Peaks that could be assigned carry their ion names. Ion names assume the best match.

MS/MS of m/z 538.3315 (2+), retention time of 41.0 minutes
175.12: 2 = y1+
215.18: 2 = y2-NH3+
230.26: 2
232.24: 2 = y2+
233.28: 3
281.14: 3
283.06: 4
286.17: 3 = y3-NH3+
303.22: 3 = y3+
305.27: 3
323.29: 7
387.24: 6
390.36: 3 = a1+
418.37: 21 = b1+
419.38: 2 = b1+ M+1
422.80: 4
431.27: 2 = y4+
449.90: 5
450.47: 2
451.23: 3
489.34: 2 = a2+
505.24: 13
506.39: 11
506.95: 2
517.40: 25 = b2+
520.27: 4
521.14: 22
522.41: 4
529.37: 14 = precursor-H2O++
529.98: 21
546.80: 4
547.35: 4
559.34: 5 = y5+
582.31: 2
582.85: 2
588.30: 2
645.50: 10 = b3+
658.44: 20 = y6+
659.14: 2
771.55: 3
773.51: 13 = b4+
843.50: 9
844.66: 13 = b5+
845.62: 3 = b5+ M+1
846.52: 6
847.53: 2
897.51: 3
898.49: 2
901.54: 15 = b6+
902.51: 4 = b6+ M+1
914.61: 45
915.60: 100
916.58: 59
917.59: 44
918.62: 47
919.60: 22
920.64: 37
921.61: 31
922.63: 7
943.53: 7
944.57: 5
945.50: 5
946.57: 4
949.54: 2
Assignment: (+304.21)-LVQQAGR, probability 0.99
PTMs: a TMTpro tag on the N-terminus
Calculated monoisotopic mass: 1074.6470 Da
Bond coverage: 6 of 6
Species: Homo sapiens
Observed mass: 1074.648 Da

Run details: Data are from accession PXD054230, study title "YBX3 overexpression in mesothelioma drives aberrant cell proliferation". Organism of origin: Homo sapiens. Conditions of this sample: material: cultured cells; extract: OOPS interface (RNA-bound proteins); mixed conditions: mesothelioma patient-derived cell lines 7T, 8T, 13T and healthy primary control cells. The protein sample was treated with trypsin for digestion. Spectra from Orbitrap Fusion Lumos, fragmentation method CID. Fragment m/z values are accurate only to about 0.5.